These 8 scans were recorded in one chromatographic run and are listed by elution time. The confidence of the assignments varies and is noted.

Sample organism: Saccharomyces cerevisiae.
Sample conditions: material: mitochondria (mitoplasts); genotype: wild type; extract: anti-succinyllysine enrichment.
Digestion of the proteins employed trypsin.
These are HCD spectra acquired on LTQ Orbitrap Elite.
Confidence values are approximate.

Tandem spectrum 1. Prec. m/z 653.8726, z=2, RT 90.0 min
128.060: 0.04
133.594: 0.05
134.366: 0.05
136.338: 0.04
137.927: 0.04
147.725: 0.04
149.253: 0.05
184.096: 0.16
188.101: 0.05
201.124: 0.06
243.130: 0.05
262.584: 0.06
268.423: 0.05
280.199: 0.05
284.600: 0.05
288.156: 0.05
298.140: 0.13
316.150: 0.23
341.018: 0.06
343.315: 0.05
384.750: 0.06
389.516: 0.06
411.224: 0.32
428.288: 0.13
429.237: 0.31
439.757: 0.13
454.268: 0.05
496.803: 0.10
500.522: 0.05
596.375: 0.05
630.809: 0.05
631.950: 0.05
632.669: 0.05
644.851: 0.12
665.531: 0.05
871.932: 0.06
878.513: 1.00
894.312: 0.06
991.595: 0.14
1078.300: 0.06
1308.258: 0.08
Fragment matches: y4 at 428.29; y6 +PA at 596.38; y9 +PQG at 878.51; y9²⁺ at 439.76; y10 +L at 991.60; b2 +K[Succinyl]S at 316.15; b3 +L at 429.24; b2-H2O at 298.14; b3-H2O at 411.22; a1 at 201.12; a2 at 288.16
Suggested sequence: K[Succinyl]SLPQGPAPAIK (0.40)

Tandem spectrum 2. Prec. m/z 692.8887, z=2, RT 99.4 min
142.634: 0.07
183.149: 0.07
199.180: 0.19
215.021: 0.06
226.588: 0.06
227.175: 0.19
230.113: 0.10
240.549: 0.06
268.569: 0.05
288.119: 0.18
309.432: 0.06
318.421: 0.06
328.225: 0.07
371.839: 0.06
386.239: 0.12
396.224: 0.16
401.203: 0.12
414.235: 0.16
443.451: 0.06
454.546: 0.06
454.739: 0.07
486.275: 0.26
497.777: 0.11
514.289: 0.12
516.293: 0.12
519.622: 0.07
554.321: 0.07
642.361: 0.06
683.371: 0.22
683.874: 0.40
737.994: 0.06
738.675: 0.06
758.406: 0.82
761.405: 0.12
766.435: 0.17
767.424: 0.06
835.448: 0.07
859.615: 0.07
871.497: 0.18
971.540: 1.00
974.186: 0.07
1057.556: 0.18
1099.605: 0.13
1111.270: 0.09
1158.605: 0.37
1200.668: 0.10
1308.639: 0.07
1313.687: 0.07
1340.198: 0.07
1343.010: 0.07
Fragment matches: y7 at 758.41; y8 +I at 871.50; y10 +GE at 1057.56; y11 +T at 1158.61; b2 +LL at 227.18; b3 +T at 328.23; b5 +GE at 514.29; a2 at 199.18; int TGE at 288.12; int LTGE at 401.20
Suggested sequence: LLTGEIPTDAQVK (0.70)

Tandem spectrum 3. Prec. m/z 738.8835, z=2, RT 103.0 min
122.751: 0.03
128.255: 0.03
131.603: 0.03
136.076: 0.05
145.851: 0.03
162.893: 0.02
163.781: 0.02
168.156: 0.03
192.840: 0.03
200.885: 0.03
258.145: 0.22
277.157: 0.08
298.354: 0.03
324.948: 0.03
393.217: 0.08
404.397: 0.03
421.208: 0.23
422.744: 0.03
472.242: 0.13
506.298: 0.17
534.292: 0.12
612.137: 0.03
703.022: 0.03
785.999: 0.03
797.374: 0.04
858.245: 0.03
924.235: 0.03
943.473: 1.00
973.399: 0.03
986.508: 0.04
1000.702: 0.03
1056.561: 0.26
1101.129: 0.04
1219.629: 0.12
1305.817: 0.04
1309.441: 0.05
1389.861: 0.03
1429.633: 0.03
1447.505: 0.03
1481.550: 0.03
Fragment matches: y7 at 943.47; y7²⁺ at 472.24; y8 +L at 1056.56; y9 +Y at 1219.63; b3 +SGL at 258.15; b4 +Y at 421.21; b5 +L at 534.29; a4 at 393.22; a5 at 506.30; int LY at 277.16; immonium Y at 136.08
Suggested sequence: SGLYLPEKNVEK[Succinyl] (0.30); or SGLYLPEK[Succinyl]NVEK (0.05)
The site of the modification is ambiguous.

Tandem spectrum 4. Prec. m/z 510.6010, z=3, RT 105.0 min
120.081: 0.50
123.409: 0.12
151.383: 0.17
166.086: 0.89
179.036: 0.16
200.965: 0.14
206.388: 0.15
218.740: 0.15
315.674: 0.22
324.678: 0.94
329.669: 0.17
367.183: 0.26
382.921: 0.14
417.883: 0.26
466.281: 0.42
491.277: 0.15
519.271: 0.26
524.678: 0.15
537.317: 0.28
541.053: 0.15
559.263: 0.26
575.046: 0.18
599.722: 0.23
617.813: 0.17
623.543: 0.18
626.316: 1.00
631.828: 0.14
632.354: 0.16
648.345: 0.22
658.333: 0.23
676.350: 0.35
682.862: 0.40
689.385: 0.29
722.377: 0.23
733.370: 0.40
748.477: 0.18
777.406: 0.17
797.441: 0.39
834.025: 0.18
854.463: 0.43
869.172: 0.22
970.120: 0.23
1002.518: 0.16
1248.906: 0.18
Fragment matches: y1 +F at 166.09; y7 at 797.44; y8 +G at 854.46; b6 at 676.35; b7 +G at 733.37; b7²⁺ at 367.18; b12²⁺ at 626.32; b13²⁺ +I at 682.86; b5-H2O at 559.26; b6-H2O at 658.33; b6-H2O²⁺ at 329.67; b12-NH3²⁺ at 617.81; int PNLHG at 519.27; int PNLHGI at 632.35; immonium F at 120.08
Suggested sequence: GGPHK[Succinyl]VGPNLHGIF (0.40)

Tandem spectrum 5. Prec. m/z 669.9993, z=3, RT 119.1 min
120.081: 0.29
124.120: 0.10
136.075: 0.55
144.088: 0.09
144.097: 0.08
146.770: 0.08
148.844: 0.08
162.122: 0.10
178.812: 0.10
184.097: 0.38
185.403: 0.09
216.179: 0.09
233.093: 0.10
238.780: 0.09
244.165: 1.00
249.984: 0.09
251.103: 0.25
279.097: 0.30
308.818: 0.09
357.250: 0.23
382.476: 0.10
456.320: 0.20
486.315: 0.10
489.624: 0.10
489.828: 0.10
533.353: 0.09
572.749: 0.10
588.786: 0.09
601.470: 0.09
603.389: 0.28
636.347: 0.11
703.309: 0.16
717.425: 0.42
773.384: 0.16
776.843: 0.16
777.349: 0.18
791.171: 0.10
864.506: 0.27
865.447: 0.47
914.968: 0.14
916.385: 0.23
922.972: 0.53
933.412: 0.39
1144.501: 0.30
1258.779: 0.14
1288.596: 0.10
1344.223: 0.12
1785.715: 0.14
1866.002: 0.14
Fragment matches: y2 +PK at 244.17; y3 +L at 357.25; y4 +V at 456.32; y5 +F at 603.39; y6 +N at 717.43; y7 +F at 864.51; y12²⁺ at 773.38; y14²⁺ +AI at 865.45; y15²⁺ +D at 922.97; b2 +YD at 279.10; b8 at 916.39; b9 +K[Succinyl] at 1144.50; b9²⁺ at 572.75; b11²⁺ +FN at 703.31; b12²⁺ +F at 776.84; a2 at 251.10; immonium F at 120.08; immonium Y at 136.08; b12²⁺ 13C at 777.35
Suggested sequence: YDAIHNSDK[Succinyl]FNFVLPK (0.90)
Precursor mass error: +1.1 ppm
Bonds covered: 10 of 15

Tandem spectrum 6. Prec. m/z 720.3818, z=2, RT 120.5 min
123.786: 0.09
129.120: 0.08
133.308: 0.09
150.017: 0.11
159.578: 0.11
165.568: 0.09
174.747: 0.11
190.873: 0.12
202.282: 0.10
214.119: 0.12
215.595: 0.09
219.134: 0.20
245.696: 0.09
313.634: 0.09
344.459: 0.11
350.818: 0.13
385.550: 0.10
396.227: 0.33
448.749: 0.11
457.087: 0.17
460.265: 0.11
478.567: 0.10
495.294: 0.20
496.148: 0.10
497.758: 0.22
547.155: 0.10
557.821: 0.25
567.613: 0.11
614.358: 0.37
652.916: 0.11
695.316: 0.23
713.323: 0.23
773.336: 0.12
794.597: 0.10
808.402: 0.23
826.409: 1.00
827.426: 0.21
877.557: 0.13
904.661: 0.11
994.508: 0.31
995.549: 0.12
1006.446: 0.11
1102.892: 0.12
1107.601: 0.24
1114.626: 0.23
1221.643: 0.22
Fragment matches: y2 +VT at 219.13; y6 at 614.36; b5 at 713.32; b6 +I at 826.41; b8 +PA at 994.51; b8²⁺ at 497.76; b9 +I at 1107.60; b10 +N at 1221.64; b5-H2O at 695.32; b6-H2O at 808.40; int NV at 214.12; int PAIN at 396.23; int PAINV at 495.29
Suggested sequence: EHK[Succinyl]FAIPAINVT (0.40)

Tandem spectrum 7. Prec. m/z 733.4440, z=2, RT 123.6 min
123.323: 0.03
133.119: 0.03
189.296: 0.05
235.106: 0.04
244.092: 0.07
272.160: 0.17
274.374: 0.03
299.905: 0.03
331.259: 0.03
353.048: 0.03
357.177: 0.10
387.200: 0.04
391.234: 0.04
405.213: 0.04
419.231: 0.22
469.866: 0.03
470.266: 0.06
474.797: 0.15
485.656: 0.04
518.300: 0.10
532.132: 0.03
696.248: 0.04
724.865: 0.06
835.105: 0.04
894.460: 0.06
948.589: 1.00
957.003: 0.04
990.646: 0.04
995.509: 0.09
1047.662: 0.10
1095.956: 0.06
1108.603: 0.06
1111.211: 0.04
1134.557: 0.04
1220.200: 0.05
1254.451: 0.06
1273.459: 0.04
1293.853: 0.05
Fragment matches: y10 at 948.59; y10²⁺ at 474.80; y11 +V at 1047.66; b3 +SAI at 272.16; b4 +F at 419.23; b5 +V at 518.30; a4 at 391.23
Suggested sequence: SAIFVPPPIAAAAIK (0.60)

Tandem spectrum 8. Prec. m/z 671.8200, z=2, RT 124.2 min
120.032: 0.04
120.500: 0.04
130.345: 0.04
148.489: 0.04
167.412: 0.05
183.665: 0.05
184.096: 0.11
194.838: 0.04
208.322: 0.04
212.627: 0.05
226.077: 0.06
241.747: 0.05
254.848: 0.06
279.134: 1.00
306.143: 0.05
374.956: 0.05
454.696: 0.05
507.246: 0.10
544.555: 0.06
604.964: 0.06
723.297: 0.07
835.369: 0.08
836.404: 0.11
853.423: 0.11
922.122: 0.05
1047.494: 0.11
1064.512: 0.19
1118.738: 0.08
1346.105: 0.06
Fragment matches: y2 +PY at 279.13; y3 +K[Succinyl] at 507.25; b6 at 723.30; b7 +I at 836.40; b8 +K[Succinyl] at 1064.51; b8-NH3 at 1047.49
Suggested sequence: FGQFNEIK[Succinyl]PY (0.40)